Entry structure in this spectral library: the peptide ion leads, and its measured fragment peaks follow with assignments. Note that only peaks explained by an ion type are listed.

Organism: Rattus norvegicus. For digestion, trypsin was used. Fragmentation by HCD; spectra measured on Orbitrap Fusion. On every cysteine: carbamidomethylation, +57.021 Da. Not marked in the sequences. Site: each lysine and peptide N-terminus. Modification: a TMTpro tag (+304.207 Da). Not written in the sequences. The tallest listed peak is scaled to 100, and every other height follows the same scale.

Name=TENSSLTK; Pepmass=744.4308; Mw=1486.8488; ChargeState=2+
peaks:
* m/z: 305.214 RelativeIntensity: 100 assignment: whole tag
* m/z: 406.262 RelativeIntensity: 32 assignment: b1
* m/z: 451.320 RelativeIntensity: 76 assignment: y1
* m/z: 535.305 RelativeIntensity: 15 assignment: b2
* m/z: 552.368 RelativeIntensity: 48 assignment: y2
* m/z: 649.348 RelativeIntensity: 17 assignment: b3
* m/z: 665.452 RelativeIntensity: 25 assignment: y3
* m/z: 735.920 RelativeIntensity: 16 assignment: parent-NH3++
* m/z: 736.380 RelativeIntensity: 19 assignment: b4
* m/z: 752.483 RelativeIntensity: 14 assignment: y4
* m/z: 805.401 RelativeIntensity: 10 assignment: b5-H2O
* m/z: 823.413 RelativeIntensity: 20 assignment: b5
* m/z: 839.515 RelativeIntensity: 10 assignment: y5
* m/z: 936.497 RelativeIntensity: 28 assignment: b6
* m/z: 953.558 RelativeIntensity: 10 assignment: y6
* m/z: 1037.544 RelativeIntensity: 12 assignment: b7
//
Match confidence: near certain, 99%

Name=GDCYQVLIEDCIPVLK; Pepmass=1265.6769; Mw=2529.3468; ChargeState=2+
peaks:
* m/z: 136.076 RelativeIntensity: 3 assignment: immonium Y
* m/z: 169.133 RelativeIntensity: 4 assignment: PV-CO internal
* m/z: 197.128 RelativeIntensity: 5 assignment: PV internal
* m/z: 243.134 RelativeIntensity: 2 assignment: IE internal
* m/z: 276.065 RelativeIntensity: 3 assignment: DC internal
* m/z: 305.214 RelativeIntensity: 13 assignment: whole tag
* m/z: 310.213 RelativeIntensity: 3 assignment: IPV internal
* m/z: 341.218 RelativeIntensity: 2 assignment: QVL internal
* m/z: 358.161 RelativeIntensity: 2 assignment: IED internal
* m/z: 362.235 RelativeIntensity: 6 assignment: b1
* m/z: 405.107 RelativeIntensity: 4 assignment: EDC internal
* m/z: 451.320 RelativeIntensity: 61 assignment: y1
* m/z: 477.262 RelativeIntensity: 25 assignment: b2
* m/z: 518.191 RelativeIntensity: 2 assignment: IEDC internal
* m/z: 564.403 RelativeIntensity: 43 assignment: y2
* m/z: 609.298 RelativeIntensity: 8 assignment: a3
* m/z: 637.293 RelativeIntensity: 14 assignment: b3
* m/z: 663.472 RelativeIntensity: 4 assignment: y3
* m/z: 742.514 RelativeIntensity: 2 assignment: y4-H2O
* m/z: 760.524 RelativeIntensity: 100 assignment: y4
* m/z: 772.361 RelativeIntensity: 11 assignment: a4
* m/z: 800.356 RelativeIntensity: 17 assignment: b4
* m/z: 873.607 RelativeIntensity: 5 assignment: y5
* m/z: 900.419 RelativeIntensity: 12 assignment: a5
* m/z: 928.414 RelativeIntensity: 58 assignment: b5
* m/z: 999.488 RelativeIntensity: 9 assignment: a6
* m/z: 1027.482 RelativeIntensity: 48 assignment: b6
* m/z: 1033.640 RelativeIntensity: 6 assignment: y6
* m/z: 1112.572 RelativeIntensity: 3 assignment: a7
* m/z: 1140.566 RelativeIntensity: 37 assignment: b7
* m/z: 1148.663 RelativeIntensity: 4 assignment: y7
* m/z: 1253.650 RelativeIntensity: 14 assignment: b8
* m/z: 1259.696 RelativeIntensity: 3 assignment: y8-H2O
* m/z: 1277.704 RelativeIntensity: 4 assignment: y8
* m/z: 1382.691 RelativeIntensity: 4 assignment: b9
* m/z: 1390.787 RelativeIntensity: 3 assignment: y9
* m/z: 1497.719 RelativeIntensity: 6 assignment: b10
* m/z: 1503.875 RelativeIntensity: 2 assignment: y10
* m/z: 1629.755 RelativeIntensity: 2 assignment: a11
* m/z: 1657.750 RelativeIntensity: 4 assignment: b11
* m/z: 1770.831 RelativeIntensity: 2 assignment: b12
//
Match confidence: near certain, 99%

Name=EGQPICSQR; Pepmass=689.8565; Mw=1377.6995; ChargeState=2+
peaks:
* m/z: 158.092 RelativeIntensity: 17 assignment: y1-NH3
* m/z: 175.119 RelativeIntensity: 84 assignment: y1
* m/z: 286.151 RelativeIntensity: 24 assignment: y2-NH3
* m/z: 303.177 RelativeIntensity: 18 assignment: y2
* m/z: 305.214 RelativeIntensity: 29 assignment: whole tag
* m/z: 390.209 RelativeIntensity: 18 assignment: y3
* m/z: 434.257 RelativeIntensity: 42 assignment: b1
* m/z: 533.213 RelativeIntensity: 25 assignment: y4-NH3
* m/z: 550.240 RelativeIntensity: 24 assignment: y4
* m/z: 591.342 RelativeIntensity: 20 assignment: a3
* m/z: 619.337 RelativeIntensity: 100 assignment: b3
* m/z: 743.349 RelativeIntensity: 26 assignment: y6-NH3
* m/z: 760.377 RelativeIntensity: 49 assignment: y6
* m/z: 829.473 RelativeIntensity: 33 assignment: b5
* m/z: 945.456 RelativeIntensity: 81 assignment: y8
//
Match confidence: near certain, 99%

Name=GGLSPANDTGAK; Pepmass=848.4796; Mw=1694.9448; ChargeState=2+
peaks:
* m/z: 305.214 RelativeIntensity: 42 assignment: whole tag
* m/z: 362.236 RelativeIntensity: 39 assignment: b1
* m/z: 398.167 RelativeIntensity: 7 assignment: PAND internal
* m/z: 419.257 RelativeIntensity: 35 assignment: b2
* m/z: 451.320 RelativeIntensity: 87 assignment: y1
* m/z: 504.346 RelativeIntensity: 39 assignment: a3
* m/z: 522.357 RelativeIntensity: 23 assignment: y2
* m/z: 532.341 RelativeIntensity: 57 assignment: b3
* m/z: 579.378 RelativeIntensity: 38 assignment: y3
* m/z: 591.378 RelativeIntensity: 21 assignment: a4
* m/z: 601.363 RelativeIntensity: 10 assignment: b4-H2O
* m/z: 619.373 RelativeIntensity: 100 assignment: b4
* m/z: 680.426 RelativeIntensity: 71 assignment: y4
* m/z: 759.467 RelativeIntensity: 6 assignment: a6
* m/z: 787.462 RelativeIntensity: 20 assignment: b6
* m/z: 795.453 RelativeIntensity: 23 assignment: y5
* m/z: 839.472 RelativeIntensity: 11 assignment: parent-H2O++
* m/z: 901.505 RelativeIntensity: 12 assignment: b7
* m/z: 909.495 RelativeIntensity: 20 assignment: y6
* m/z: 1016.532 RelativeIntensity: 43 assignment: b8
* m/z: 1059.576 RelativeIntensity: 5 assignment: y8-H2O
* m/z: 1077.585 RelativeIntensity: 64 assignment: y8
* m/z: 1117.577 RelativeIntensity: 10 assignment: b9
* m/z: 1164.617 RelativeIntensity: 16 assignment: y9
* m/z: 1174.601 RelativeIntensity: 13 assignment: b10
* m/z: 1245.638 RelativeIntensity: 12 assignment: b11
//
Match confidence: near certain, 99%

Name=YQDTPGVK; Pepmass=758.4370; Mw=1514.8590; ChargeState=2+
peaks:
* m/z: 305.214 RelativeIntensity: 27 assignment: whole tag
* m/z: 440.283 RelativeIntensity: 17 assignment: a1
* m/z: 451.320 RelativeIntensity: 48 assignment: y1
* m/z: 468.277 RelativeIntensity: 43 assignment: b1
* m/z: 550.388 RelativeIntensity: 9 assignment: y2
* m/z: 568.341 RelativeIntensity: 5 assignment: a2
* m/z: 596.336 RelativeIntensity: 14 assignment: b2
* m/z: 607.409 RelativeIntensity: 12 assignment: y3
* m/z: 686.452 RelativeIntensity: 3 assignment: y4-H2O
* m/z: 704.462 RelativeIntensity: 100 assignment: y4
* m/z: 711.363 RelativeIntensity: 70 assignment: b3
* m/z: 749.429 RelativeIntensity: 5 assignment: parent-H2O++
* m/z: 784.415 RelativeIntensity: 8 assignment: a4
* m/z: 787.500 RelativeIntensity: 3 assignment: y5-H2O
* m/z: 794.398 RelativeIntensity: 4 assignment: b4-H2O
* m/z: 805.509 RelativeIntensity: 30 assignment: y5
* m/z: 812.410 RelativeIntensity: 38 assignment: b4
* m/z: 920.537 RelativeIntensity: 9 assignment: y6
* m/z: 966.483 RelativeIntensity: 7 assignment: b6
* m/z: 1031.569 RelativeIntensity: 5 assignment: y7-NH3
* m/z: 1037.557 RelativeIntensity: 5 assignment: a7
* m/z: 1048.596 RelativeIntensity: 6 assignment: y7
* m/z: 1065.552 RelativeIntensity: 11 assignment: b7
//
Match confidence: near certain, 99%